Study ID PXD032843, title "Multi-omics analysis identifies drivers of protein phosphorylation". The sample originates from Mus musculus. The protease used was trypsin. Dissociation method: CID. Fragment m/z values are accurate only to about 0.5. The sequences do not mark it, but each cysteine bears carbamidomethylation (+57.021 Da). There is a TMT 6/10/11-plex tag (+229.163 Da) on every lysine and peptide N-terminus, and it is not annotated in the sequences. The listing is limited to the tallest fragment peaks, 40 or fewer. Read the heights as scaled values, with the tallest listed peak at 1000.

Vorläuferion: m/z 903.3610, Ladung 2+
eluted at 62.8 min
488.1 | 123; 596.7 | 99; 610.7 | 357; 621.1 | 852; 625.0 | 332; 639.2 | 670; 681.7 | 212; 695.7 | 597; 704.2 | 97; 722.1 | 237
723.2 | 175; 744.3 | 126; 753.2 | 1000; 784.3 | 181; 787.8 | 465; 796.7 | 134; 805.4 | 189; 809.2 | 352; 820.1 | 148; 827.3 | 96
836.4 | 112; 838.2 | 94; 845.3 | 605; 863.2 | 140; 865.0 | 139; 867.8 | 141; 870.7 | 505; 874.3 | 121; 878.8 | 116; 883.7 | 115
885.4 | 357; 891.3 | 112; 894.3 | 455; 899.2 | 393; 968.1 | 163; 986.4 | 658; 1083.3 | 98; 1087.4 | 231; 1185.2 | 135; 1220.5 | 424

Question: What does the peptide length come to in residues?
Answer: Residues: 13.

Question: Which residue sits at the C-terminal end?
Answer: D = aspartate.

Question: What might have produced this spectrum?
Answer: EFDYDSPHGLDS(+79.97)D [firm]

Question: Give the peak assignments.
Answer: 753.2 -> b11²⁺; 621.1 -> b3; 639.2 -> b9²⁺; 986.4 -> b6; 695.7 -> b10²⁺; 787.8 -> b12-H3PO4²⁺; 894.3 -> precursor-H2O²⁺; 1220.5 -> b8; 899.2 -> b5; 610.7 -> b8²⁺; 809.2 -> y8-H3PO4; 625.0 -> y6-H3PO4; 722.1 -> y7-H3PO4; 1087.4 -> y10-H3PO4; 784.3 -> b4; 820.1 -> y7; 1185.2 -> y10; 488.1 -> y5-H3PO4 or b2-H2O; 1083.3 -> b7

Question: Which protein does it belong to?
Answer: Probable RNA polymerase II nuclear localization protein SLC7A6OS (Slc7a6os, Q7TPE5), residues 294 to 306.

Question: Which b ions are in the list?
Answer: b3, b4, b5, b6, b7, b8, b9, b10 and b11.